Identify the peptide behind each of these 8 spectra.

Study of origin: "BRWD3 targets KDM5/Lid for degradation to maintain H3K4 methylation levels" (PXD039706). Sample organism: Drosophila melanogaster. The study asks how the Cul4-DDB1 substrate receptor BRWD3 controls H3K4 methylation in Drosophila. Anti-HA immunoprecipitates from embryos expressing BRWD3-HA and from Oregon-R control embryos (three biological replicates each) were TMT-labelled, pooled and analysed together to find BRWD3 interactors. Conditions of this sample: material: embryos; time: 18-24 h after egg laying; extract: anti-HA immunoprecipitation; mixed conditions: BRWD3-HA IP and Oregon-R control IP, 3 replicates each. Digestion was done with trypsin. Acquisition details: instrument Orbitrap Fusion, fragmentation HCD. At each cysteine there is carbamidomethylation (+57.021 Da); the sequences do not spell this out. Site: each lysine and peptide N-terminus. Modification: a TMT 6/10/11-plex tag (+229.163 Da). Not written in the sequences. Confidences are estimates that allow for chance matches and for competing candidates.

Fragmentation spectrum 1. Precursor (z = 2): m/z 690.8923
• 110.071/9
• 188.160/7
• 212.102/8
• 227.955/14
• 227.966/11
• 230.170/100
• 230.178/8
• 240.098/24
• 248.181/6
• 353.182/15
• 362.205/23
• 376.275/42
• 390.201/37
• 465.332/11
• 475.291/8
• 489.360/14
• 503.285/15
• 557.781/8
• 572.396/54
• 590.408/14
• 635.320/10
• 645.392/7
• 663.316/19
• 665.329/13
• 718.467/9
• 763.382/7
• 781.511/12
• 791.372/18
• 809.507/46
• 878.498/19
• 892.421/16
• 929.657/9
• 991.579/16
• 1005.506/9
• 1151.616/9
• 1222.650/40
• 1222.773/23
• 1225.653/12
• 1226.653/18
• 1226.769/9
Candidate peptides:
1. CLCQTLK (99%)
PTMs: only the fixed ones
Matched intensity: 58%
Cleavages seen: 6 of 6
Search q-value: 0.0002
Observed mass: 1379.770 Da
Residues whose order the peaks leave open: none
Marked peaks: whole tag (230.170); a1 (362.205); y1 (376.275); b1 (390.201); a2 (475.291); y2 (489.360); b2 (503.285); y3-H2O (572.396); y3 (590.408); a3 (635.320); b3 (663.316); y4 (718.467); a4 (763.382); b4 (791.372); y5 (878.498); b5 (892.421); y6 (991.579); b6 (1005.506)

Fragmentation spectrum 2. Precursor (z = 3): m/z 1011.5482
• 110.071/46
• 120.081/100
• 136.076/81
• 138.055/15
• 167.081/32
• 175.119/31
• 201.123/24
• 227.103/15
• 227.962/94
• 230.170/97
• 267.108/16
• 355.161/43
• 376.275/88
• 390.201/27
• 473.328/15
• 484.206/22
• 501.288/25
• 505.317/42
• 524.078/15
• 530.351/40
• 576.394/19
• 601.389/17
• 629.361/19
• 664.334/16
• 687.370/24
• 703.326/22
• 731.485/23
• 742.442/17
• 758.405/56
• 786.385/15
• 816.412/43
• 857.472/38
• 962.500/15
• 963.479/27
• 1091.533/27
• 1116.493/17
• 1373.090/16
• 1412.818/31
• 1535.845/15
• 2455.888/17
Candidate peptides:
1. EAAWAVTNTTTSGTPEQIVDLIEK (90%)
PTMs: only the fixed ones
Matched intensity: 35%
Cleavages seen: 8 of 23
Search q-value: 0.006
Observed mass: 3031.623 Da
Residues whose order the peaks leave open: E1-A3, T7-T14, P15-D20
Marked peaks: whole tag (230.170); internal PEQ (355.161); y1 (376.275); b3 (501.288); y2 (505.317); b4 (687.370); y4 (731.485); b5 (758.405); b6 (857.472); y10 (1412.818)

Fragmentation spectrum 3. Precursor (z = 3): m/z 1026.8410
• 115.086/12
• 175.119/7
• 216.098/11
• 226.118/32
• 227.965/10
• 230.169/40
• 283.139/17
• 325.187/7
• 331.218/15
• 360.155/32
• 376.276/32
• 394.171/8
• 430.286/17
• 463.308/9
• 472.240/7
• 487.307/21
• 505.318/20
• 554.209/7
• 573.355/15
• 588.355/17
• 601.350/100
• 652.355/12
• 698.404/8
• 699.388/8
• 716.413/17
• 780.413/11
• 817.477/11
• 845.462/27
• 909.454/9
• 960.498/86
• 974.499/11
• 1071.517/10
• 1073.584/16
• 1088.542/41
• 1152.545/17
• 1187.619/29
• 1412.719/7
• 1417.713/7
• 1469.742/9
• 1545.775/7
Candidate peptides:
1. TVGNPFDLNTEQGPQVNEEQM[+15.9949]EK (99%)
PTMs: oxidation on M21
Matched intensity: 89%
Cleavages seen: 16 of 22
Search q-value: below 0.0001
Observed mass: 3077.501 Da
Residues whose order the peaks leave open: F6-D7, T10-E11, G13-V16, N17-E18
Marked peaks: internal NT (216.098); internal PQ (226.118); whole tag (230.169); internal QGP (283.139); internal PQV (325.187); b1 (331.218); internal PFD (360.155); y1 (376.276); b2 (430.286); b3 (487.307); y2 (505.318); a4 (573.355); y3-CH4SO (588.355); b4 (601.350); y3 (652.355); b5 (698.404); y4-CH4SO (716.413); y4 (780.413); y5-CH4SO (845.462); y5 (909.454); b7 (960.498); y6-CH4SO (974.499); b8 (1073.584); y7-CH4SO (1088.542); y7 (1152.545); b9 (1187.619); y10-CH4SO (1412.719); b11 (1417.713); y11-CH4SO (1469.742); b12 (1545.775)

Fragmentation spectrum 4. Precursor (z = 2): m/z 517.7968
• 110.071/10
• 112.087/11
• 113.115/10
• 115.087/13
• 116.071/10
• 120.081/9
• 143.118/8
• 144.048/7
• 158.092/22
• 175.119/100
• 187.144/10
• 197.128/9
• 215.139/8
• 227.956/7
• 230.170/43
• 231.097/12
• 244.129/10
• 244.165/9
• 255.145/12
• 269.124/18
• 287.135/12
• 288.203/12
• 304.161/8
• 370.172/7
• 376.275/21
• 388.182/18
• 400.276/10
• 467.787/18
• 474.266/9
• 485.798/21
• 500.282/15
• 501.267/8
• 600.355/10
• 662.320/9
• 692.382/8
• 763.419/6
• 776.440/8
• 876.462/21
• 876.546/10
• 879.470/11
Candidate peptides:
1. AVIMSER (85%)
PTMs: only the fixed ones
Matched intensity: 35%
Cleavages seen: 3 of 6
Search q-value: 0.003
Observed mass: 1033.579 Da
Residues whose order the peaks leave open: A1-V2, I3-S5
Marked peaks: Imm-R-NH3 (112.087); y1-NH3 (158.092); y1 (175.119); whole tag (230.170); y2-NH3 (287.135); y2 (304.161); b2 (400.276)

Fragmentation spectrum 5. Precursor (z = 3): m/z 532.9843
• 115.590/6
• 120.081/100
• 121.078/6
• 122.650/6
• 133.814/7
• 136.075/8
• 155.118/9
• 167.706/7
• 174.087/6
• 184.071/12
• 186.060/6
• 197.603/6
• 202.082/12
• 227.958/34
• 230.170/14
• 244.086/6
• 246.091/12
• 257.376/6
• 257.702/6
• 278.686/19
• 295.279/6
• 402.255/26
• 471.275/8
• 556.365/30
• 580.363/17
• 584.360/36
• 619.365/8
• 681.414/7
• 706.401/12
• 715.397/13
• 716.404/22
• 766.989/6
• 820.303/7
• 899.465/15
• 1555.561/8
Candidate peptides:
1. FLESLPTFGK (90%)
PTMs: only the fixed ones
Matched intensity: 31%
Cleavages seen: 4 of 9
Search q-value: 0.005
Observed mass: 1595.931 Da
Residues whose order the peaks leave open: F1-E3, L5-P6, F8-K10
Marked peaks: Imm-F (120.081); whole tag (230.170); y3 (580.363); b3 (619.365); y4 (681.414); b4 (706.401)

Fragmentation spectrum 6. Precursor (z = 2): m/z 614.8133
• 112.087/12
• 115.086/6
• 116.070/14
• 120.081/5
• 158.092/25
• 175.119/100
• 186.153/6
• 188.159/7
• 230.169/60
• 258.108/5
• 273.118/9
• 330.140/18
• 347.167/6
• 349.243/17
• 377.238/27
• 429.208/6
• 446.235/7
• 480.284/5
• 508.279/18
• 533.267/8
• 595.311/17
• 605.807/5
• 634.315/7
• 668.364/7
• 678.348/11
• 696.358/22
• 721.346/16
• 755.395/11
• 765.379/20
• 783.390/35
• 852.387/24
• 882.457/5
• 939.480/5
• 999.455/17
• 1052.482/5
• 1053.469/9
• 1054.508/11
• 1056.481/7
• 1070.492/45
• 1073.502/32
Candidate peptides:
1. FMSTSVGDR (99%)
PTMs: only the fixed ones
Matched intensity: 77%
Cleavages seen: 8 of 8
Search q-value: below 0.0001
Observed mass: 1227.612 Da
Residues whose order the peaks leave open: none
Marked peaks: Imm-R-NH3 (112.087); Imm-F (120.081); y1-NH3 (158.092); y1 (175.119); whole tag (230.169); y2-NH3 (273.118); y3-NH3 (330.140); y3 (347.167); a1 (349.243); b1 (377.238); y4-NH3 (429.208); y4 (446.235); a2 (480.284); b2 (508.279); y5 (533.267); b3 (595.311); p-H2O++ (605.807); y6 (634.315); a4 (668.364); b4-H2O (678.348); b4 (696.358); y7 (721.346); a5 (755.395); b5-H2O (765.379); b5 (783.390); y8 (852.387); b6 (882.457); b7 (939.480); b8 (1054.508)

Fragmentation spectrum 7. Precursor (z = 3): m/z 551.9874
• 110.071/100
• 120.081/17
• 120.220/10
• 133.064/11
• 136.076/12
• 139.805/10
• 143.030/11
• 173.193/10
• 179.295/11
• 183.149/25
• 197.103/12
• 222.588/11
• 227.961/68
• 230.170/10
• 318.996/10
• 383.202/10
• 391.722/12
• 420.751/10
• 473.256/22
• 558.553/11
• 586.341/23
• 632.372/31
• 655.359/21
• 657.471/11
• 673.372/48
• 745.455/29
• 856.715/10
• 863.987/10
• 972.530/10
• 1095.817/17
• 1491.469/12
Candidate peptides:
1. NELSHVISALVSR (90%)
PTMs: only the fixed ones
Matched intensity: 46%
Cleavages seen: 5 of 12
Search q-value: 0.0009
Observed mass: 1652.940 Da
Residues whose order the peaks leave open: N1-E2, H5-V6, S8-R13
Marked peaks: Imm-H (110.071); whole tag (230.170); b2 (473.256); b3 (586.341); y6 (632.372); b4-H2O (655.359); b4 (673.372); y7 (745.455)

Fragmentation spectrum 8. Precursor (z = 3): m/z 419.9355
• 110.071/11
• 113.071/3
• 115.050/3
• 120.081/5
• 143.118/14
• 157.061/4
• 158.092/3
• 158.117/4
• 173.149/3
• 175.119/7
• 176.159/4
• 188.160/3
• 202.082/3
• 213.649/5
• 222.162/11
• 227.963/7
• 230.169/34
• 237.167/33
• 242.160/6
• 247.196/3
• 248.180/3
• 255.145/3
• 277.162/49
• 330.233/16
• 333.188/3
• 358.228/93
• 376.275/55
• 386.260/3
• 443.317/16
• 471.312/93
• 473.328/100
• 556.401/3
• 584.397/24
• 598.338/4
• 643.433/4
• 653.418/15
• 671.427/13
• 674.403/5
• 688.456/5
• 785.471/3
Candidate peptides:
1. QILSNPK (99%)
PTMs: only the fixed ones
Matched intensity: 75%
Cleavages seen: 6 of 6
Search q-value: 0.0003
Observed mass: 1256.785 Da
Residues whose order the peaks leave open: none
Marked peaks: internal SN (202.082); whole tag (230.169); y2++ (237.167); a1 (330.233); b1 (358.228); y1 (376.275); a2 (443.317); b2 (471.312); y2 (473.328); a3 (556.401); b3 (584.397); a4 (643.433); b4-H2O (653.418); b4 (671.427); y4 (674.403); b5 (785.471)